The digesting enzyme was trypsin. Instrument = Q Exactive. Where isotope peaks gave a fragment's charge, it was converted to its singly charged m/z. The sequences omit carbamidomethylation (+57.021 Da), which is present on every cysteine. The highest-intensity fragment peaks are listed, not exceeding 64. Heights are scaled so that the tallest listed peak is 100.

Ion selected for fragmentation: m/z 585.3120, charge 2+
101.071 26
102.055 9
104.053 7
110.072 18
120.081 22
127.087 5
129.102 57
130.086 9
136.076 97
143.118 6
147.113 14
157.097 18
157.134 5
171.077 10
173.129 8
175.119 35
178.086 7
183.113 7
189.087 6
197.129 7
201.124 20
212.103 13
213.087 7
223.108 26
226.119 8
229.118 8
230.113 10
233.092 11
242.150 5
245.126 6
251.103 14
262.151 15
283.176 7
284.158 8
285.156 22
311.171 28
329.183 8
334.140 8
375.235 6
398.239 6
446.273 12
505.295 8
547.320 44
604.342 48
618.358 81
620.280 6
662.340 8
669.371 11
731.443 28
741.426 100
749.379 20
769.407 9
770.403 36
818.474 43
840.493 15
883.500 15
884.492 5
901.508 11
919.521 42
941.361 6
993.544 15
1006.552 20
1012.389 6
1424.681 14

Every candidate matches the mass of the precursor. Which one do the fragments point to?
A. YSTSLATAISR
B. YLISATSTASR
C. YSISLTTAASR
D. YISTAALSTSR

The answer is YSTSLATAISR, option A. b and y ions that find a matching peak: 11 for A, 3 for B, 5 for C and 3 for D.

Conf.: very strong
Ion assignments: 136.076 (imm Y), 171.077 (int ST-H2O), 173.129 (int SL-CO), 175.119 (y1), 183.113 (int SL-H2O), 189.087 (int ST), 201.124 (int SL), 223.108 (a2), 233.092 (b2-H2O), 245.126 (y2-NH3), 251.103 (b2), 262.151 (y2), 334.140 (b3-H2O), 375.235 (y3), 446.273 (y4), 547.320 (y5), 618.358 (y6), 731.443 (y7), 818.474 (y8), 901.508 (y9-H2O), 919.521 (y9), 1006.552 (y10)